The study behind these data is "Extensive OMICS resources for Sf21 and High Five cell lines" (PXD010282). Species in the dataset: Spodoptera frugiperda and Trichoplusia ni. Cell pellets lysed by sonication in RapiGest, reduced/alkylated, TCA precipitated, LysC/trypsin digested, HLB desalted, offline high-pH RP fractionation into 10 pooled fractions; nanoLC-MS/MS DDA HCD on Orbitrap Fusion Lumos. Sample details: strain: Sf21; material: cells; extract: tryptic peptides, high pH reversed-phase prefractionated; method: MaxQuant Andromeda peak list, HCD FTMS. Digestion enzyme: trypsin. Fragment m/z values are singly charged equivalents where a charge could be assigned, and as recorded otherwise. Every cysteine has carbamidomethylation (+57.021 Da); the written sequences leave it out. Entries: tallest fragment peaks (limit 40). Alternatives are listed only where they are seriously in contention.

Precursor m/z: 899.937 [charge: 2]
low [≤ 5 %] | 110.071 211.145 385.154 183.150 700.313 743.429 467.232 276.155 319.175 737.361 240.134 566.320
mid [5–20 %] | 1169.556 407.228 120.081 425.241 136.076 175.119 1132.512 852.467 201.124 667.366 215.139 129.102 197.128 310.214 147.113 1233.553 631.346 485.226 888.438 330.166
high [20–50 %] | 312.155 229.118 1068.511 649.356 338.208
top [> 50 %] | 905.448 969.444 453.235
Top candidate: [Gln->pyro-Glu]-QLLDLTYPATSM[Oxidation]FSGR, probability 99%
Modifications: cyclisation to pyroglutamate on the N-terminus and oxidation on M12; Elemental formula: C80H123N19O26S; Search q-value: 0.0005
Explained peaks: {"905.448": "y9-CH4SO", "969.444": "y9", "453.235": "b4", "312.155": "int DLT-H2O", "229.118": "int LD", "1068.511": "y10-CH4SO", "649.356": "b6-H2O", "338.208": "b3", "1169.556": "y11-CH4SO", "120.081": "immonium F", "425.241": "a4", "136.076": "immonium Y", "175.119": "y1", "1132.512": "y10", "201.124": "int LD-CO", "667.366": "b6", "215.139": "int LT", "197.128": "a2", "310.214": "a3", "1233.553": "y11", "485.226": "y9^2", "330.166": "int DLT", "700.313": "y6", "319.175": "y3", "737.361": "y7-CH4SO", "566.320": "b5"}